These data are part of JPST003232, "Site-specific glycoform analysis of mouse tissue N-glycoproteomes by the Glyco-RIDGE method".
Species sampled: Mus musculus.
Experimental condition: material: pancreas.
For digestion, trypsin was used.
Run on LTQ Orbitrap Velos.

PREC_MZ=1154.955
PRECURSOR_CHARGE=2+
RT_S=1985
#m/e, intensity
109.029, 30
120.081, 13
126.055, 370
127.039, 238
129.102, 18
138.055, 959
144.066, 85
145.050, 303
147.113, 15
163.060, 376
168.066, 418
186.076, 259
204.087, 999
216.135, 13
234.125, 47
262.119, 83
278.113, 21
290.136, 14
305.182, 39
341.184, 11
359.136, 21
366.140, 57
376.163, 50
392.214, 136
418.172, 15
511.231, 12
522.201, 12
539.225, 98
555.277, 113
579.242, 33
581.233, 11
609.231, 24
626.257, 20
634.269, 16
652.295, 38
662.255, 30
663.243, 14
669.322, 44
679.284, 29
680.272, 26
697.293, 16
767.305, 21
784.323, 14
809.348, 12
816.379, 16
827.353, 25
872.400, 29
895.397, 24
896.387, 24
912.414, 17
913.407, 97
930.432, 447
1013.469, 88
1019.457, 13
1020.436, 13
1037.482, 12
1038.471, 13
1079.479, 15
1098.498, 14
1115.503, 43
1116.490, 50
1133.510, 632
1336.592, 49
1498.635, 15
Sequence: NFN[Glycan:HexNAc2Hex6]YSASK
Match probability: 0.90
Other possibilities: nothing close
Modifications: an N-glycan of composition HexNAc2Hex6 on N3
Intensity explained: 71%
Bond coverage: 6 of 7
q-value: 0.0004
Protein: Inactive pancreatic lipase-related protein 1 (Pnliprp1, Q5BKQ4)
Protein's organism: Mus musculus
Residues the ladder does not order: N1-F2
Marked peaks:
  147.113 y1
  305.182 y3
  392.214 y4
  555.277 y5
  669.322 y6
  262.119 b2
  376.163 b3
  539.225 b4
  626.257 b5
  697.293 b6
  784.323 b7
  129.102 y1-H2O
  216.135 y2-H2O
  652.295 y6-NH3
  359.136 b3-NH3
  522.201 b4-NH3
  609.231 b5-NH3
  679.284 b6-H2O
  680.272 b6-NH3
  767.305 b7-NH3
  234.125 a2
  511.231 a4
  138.055 HexNAc fragment oxonium
  144.066 HexNAc fragment oxonium
  168.066 HexNAc-2H2O oxonium
  186.076 HexNAc-H2O oxonium
  204.087 HexNAc oxonium
  366.140 HexHexNAc oxonium
  930.432 Y0
  1133.510 Y1
  1336.592 Y2
  1498.635 Y3
  278.113 internal-NY
  120.081 imm F